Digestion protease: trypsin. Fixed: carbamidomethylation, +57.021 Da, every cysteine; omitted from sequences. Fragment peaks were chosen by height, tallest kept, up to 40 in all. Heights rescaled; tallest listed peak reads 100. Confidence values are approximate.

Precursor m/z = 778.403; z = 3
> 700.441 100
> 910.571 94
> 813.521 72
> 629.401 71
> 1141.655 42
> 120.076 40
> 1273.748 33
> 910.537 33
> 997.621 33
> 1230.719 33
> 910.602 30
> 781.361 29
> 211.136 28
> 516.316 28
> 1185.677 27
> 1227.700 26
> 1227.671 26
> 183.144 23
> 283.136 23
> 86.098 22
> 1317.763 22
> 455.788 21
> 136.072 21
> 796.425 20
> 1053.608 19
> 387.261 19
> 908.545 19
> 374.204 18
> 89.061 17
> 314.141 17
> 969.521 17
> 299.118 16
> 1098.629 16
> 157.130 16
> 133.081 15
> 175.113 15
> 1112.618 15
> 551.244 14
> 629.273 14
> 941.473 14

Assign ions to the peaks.
mz,ion
700.44,y6
910.57,y8
813.52,y7
629.40,y5
997.62,y9
516.32,y4
1227.67,y11
86.10,imm(L/I)
455.79,y8^2
796.43,b8
387.26,y3
374.20,internal PIY
157.13,a2
175.11,y1
1112.62,y10
941.47,b9-18

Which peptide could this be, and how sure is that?
- ALNGTEPIYFDDSPLALEVIR (firm)

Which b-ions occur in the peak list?
b8.

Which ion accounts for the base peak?
The identity of the m/z 700.441 peak is y6: the last 6 residues (ALEVIR), charge 1+.